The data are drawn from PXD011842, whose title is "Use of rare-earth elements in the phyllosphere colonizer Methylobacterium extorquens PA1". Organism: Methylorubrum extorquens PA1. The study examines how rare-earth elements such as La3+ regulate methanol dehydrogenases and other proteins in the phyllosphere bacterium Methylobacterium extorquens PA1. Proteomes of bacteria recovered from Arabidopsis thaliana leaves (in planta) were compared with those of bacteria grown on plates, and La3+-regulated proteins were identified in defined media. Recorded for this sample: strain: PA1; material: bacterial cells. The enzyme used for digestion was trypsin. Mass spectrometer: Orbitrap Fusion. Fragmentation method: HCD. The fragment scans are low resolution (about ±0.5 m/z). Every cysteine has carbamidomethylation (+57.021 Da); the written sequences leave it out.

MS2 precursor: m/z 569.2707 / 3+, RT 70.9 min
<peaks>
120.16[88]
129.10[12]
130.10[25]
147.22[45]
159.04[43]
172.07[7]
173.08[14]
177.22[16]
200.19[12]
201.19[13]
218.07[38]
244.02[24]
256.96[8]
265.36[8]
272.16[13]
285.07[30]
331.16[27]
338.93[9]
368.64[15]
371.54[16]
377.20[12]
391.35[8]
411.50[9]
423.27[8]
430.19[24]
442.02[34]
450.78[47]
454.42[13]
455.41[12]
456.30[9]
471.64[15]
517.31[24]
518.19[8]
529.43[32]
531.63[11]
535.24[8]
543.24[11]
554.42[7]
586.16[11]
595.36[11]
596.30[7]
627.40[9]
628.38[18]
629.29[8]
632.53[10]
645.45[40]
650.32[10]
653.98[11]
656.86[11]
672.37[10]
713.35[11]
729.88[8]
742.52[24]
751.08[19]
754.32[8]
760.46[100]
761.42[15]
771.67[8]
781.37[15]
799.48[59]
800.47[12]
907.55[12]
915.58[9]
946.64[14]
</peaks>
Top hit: FHGLDGDGFDQWIAK
Probability: 99%
Runners-up: none
Calculated mass: 1704.7896 Da; Precursor error: +0.4 ppm; Intensity explained: 57%; Bonds covered: 9 of 14; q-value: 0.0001; Order not shown by the fragments: F1-H2, L4-G8
Ion assignments: 120.16 F immonium, 129.10 y1-H2O, 130.10 y1-NH3, 147.22 y1, 159.04 W immonium, 172.07 b3^2+, 200.19 y2-H2O, 201.19 y2-NH3, 218.07 y2, 285.07 b2, 331.16 y3, 391.35 b8-H2O^2+, 454.42 y7^2+, 517.31 y4, 518.19 y4 13C, 595.36 b11^2+, 627.40 b6 or y5-H2O, 628.38 y5-NH3, 629.29 y5-NH3 13C, 645.45 y5, 742.52 b7 or y6-H2O, 760.46 y6, 761.42 y6 13C, 799.48 b8, 800.47 b8 13C, 907.55 y7